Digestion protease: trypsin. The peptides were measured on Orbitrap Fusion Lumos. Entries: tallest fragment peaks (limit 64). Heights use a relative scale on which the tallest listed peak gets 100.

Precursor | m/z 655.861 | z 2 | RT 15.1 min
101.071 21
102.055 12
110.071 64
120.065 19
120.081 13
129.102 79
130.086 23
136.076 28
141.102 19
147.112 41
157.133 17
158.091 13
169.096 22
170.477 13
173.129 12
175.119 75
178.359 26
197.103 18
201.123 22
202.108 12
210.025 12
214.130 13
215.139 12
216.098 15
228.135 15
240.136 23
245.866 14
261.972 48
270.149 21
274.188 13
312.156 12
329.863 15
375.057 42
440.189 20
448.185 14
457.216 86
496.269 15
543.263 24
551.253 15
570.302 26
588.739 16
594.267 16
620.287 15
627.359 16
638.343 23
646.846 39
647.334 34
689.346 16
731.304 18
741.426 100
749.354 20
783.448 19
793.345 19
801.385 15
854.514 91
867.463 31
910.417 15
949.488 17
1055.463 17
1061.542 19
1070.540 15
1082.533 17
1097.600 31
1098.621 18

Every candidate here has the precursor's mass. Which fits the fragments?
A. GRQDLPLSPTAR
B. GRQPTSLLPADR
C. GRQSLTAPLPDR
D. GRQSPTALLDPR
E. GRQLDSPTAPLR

GRQDLPLSPTAR, candidate A.

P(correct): 0.99
Labelled peaks: 741.426: y7 | 854.514: y8 | 457.216: b4 | 175.119: y1 | 646.846: precursor-H2O^2 | 867.463: b8 | 1097.600: y10 | 570.302: b5 | 101.071: immonium Q | 440.189: b4-NH3 | 197.103: b2-NH3 | 627.359: y11^2 | 158.091: y1-NH3 | 214.130: b2